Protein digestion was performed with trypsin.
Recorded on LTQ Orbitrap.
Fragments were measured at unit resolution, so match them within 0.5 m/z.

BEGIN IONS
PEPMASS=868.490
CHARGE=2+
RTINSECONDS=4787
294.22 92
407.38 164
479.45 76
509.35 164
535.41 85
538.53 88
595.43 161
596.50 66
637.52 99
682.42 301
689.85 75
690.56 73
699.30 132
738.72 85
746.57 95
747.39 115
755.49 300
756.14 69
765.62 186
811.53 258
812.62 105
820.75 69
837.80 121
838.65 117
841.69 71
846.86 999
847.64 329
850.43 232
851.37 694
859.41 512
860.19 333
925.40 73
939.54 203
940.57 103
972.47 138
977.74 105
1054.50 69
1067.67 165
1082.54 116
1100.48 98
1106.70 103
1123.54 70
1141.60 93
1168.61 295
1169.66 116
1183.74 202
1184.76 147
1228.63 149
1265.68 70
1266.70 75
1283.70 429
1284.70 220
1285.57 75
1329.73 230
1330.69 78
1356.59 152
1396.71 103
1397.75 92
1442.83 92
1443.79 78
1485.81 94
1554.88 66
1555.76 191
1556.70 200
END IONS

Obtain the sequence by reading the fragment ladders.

A precursor at m/z 868.490 with charge 2+ means a neutral mass of 1734.965 Da.

We read the y series from the C-terminus, starting from water plus a proton (19.018):
y2 294.22: +275.20 = a gap that could be C(+57.02) + D, or F + K/Q, or K/Q + M(+15.99)
y3 407.38: +113.16 = L/I
y4 538.53: +131.15 = M
y5 595.43: +56.90 = G
y6 682.42: +86.99 = S
y7 811.53: +129.11 = E
y8 939.54: +128.01 = K/Q
y9 1067.67: +128.13 = K/Q
y10 1168.61: +100.94 = T
y11 1283.70: +115.09 = D
y12 1396.71: +113.01 = L/I
How far from the last y ion to MH+? 339.26 = a gap, left open

For the b series, read from the N-terminus and start from a proton (1.007):
b? 1054.50: +1053.49 = a gap, left open
b? 1141.60: +87.10 = S
b? 1329.73: +188.13 = a gap that could be G + M, or S + T
b? 1442.83: +113.10 = L/I
b? 1555.76: +112.93 = L/I
Delta (MH+ - H2O - last b): 162.20 = a gap, left open

Result: [339.26]LDT(K/Q)(K/Q)ESGMLL[162.20], incomplete where a mass is shown. Read L as L or I.

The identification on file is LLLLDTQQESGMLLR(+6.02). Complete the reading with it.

339.26 = LLL (calculated 339.252)
162.20 = R(+6.02) (calculated 162.121)
Calculated mass 1734.965 Da; observed 1734.965 Da.

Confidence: 99%
Peak identities:
y2: 294.22
y3: 407.38
y4: 538.53
y5: 595.43
y5 isotope: 596.50
y6: 682.42
y12-H2O(2+): 689.85
y13-H2O(2+): 746.57
y13(2+): 755.49
y7: 811.53
y7 isotope: 812.62
p-H2O(2+): 859.41
y8: 939.54
y8 isotope: 940.57
b9: 1054.50
y9: 1067.67
b10-H2O: 1123.54
b10: 1141.60
y10: 1168.61
y10 isotope: 1169.66
y11-H2O: 1265.68
y11-NH3: 1266.70
y11: 1283.70
y11 isotope: 1284.70
b12: 1329.73
b12 isotope: 1330.69
y12: 1396.71
y12 isotope: 1397.75
b13: 1442.83
b13 isotope: 1443.79
b14: 1555.76
b14 isotope: 1556.70